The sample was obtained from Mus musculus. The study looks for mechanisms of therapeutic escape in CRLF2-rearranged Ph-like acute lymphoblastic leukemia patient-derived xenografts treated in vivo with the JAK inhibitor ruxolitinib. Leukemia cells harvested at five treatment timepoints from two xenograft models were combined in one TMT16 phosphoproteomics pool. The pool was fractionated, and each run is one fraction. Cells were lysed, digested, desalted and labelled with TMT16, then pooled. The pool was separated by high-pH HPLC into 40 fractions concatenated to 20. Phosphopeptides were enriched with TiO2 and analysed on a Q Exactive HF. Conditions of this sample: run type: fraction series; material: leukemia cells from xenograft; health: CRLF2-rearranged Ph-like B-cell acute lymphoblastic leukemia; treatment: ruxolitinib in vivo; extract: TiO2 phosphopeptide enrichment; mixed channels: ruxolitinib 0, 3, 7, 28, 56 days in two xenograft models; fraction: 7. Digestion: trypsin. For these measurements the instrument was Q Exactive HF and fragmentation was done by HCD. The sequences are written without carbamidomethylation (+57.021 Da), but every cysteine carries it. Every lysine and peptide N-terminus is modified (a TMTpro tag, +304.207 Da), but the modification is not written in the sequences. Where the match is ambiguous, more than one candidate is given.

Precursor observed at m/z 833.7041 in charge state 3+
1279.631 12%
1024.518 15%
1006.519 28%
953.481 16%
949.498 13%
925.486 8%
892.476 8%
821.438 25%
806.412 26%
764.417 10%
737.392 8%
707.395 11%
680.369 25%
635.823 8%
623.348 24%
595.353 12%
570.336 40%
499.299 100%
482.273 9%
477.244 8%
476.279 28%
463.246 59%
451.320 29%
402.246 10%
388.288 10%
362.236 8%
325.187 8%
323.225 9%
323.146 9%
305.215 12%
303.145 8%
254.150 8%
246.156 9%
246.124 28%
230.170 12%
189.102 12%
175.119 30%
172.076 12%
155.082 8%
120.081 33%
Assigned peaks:
175.12 y1 +R
246.16 y2 +A
402.25 y4 +GV
499.30 y5 +P
570.34 y6 +A
707.40 y7 +H
764.42 y8 +G
821.44 y9 +G
892.48 y10 +A
949.50 y11 +G
1006.52 y12 +G
362.24 b1 +G
476.28 b2 +N
623.35 b3 +F
680.37 b4 +G
737.39 b5 +G
482.27 y5-NH3
1279.63 y15-H3PO4
806.41 b6-H3PO4
953.48 b7-H3PO4
1024.52 b8-H3PO4
595.35 a3
155.08 int(PG)
254.15 int(PGV)
323.15 int(AGGH)
325.19 int(APGV)
120.08 imm. F
305.22 cleaved tag
Plausible peptides: {"GNFGGS[Phospho]FAGS[Phospho]FGGAGGHAPGVAR": "very high"}
Chemical formula: C97[13C]7H154N30[15N]2O36P2; Precursor mass error: +2.0 ppm; Share of listed intensity explained: 73%; Bonds covered: 16 of 22; Protein match: Heterogeneous nuclear ribonucleoprotein M (Hnrnpm, Q9D0E1); Residues: 627-649; Species: Mus musculus; Measured neutral mass: 2498.090 Da